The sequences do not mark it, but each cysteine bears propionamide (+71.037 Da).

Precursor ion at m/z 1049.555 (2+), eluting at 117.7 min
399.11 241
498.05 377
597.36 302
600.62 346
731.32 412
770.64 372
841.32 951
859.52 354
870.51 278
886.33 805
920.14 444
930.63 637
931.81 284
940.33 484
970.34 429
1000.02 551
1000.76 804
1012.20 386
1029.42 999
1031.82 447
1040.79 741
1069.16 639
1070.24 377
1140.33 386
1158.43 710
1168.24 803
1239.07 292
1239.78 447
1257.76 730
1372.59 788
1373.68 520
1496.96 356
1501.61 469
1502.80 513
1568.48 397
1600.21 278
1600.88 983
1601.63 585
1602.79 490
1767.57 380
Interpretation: VPMAVVEDVEVAKEAAEAIK
Confidence in the match: 99%
Lower-ranked matches: nothing close
Mods: none; Chemical formula: C92H156N22O31S; Intensity explained: 59%; Bond coverage: 13 of 19; Taxon: Eubacterium maltosivorans; Observed mass: 2097.095 Da
Annotation: {"y_10+": 1029.42, "y_15+": 1600.88, "b_8+": 841.32, "y_17++": 886.33, "y_13+": 1372.59, "prec-H2O++": 1040.79, "y_12+": 1257.76, "y_11+": 1158.43, "y_9+": 930.63, "y_19++": 1000.02, "y_13+ isotope": 1373.68, "y_14+ isotope": 1502.80, "b_9+": 940.33, "y_14+": 1501.61, "y_7+": 731.32, "b_17+": 1767.57, "b_5+": 498.05, "y_8+": 859.52, "b_6+": 597.36, "y_9+ isotope": 931.81, "b_4+": 399.11}

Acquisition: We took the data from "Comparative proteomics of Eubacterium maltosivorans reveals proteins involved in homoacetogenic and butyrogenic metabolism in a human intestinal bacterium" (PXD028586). The sample derives from Eubacterium maltosivorans. Cleaved with trypsin. Setup: LTQ Orbitrap, CID. MS2 resolution: low (0.5 m/z tolerance).